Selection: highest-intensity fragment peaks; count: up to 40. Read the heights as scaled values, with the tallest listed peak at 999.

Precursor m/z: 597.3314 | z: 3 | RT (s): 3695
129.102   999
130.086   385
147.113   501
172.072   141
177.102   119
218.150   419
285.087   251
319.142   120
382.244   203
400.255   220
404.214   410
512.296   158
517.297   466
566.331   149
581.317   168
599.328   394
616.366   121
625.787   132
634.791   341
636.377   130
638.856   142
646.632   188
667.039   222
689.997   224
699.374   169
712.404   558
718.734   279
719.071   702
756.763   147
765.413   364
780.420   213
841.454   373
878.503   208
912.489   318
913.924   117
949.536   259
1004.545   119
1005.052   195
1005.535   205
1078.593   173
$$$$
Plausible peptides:
* NRLQSLEAIEKDFVK - 0.99
PTMs: none
Chemical formula: C79H132N22O25
Calculated monoisotopic mass: 1788.9734 Da
Precursor error: -0.6 ppm
Share of listed intensity explained: 47%
Backbone bonds with an ion: 9 of 14
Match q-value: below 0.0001
Protein: Filamin A-interacting protein 1-like (Filip1l, Q6P6L0)
Order not fixed by the main ion series: N1-Q4, K11-D12, F13-V14
Fragment ions:
- 147.113: y1
- 636.377: y5
- 765.413: y6
- 878.503: y7
- 949.536: y8
- 1078.593: y9
- 512.296: b4
- 599.328: b5
- 712.404: b6
- 841.454: b7
- 912.489: b8
- 699.374: b12++
- 129.102: y1-H2O
- 130.086: y1-NH3
- 581.317: b5-H2O

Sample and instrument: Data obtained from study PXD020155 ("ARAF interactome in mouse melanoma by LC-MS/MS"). Source species: Mus musculus. The study asks which proteins bind ARAF in NRAS-mutated mouse melanoma cells. Endogenous ARAF was immunoprecipitated from ARAF-only cells (BRAF and CRAF double knockout, 5 replicates) and from control cells with shRNA knockdown of ARAF (4 replicates). The immune complexes were compared by label-free quantitative LC-MS/MS. For digestion, trypsin was used. Spectra were acquired by HCD fragmentation; the instrument was Q Exactive HF-X.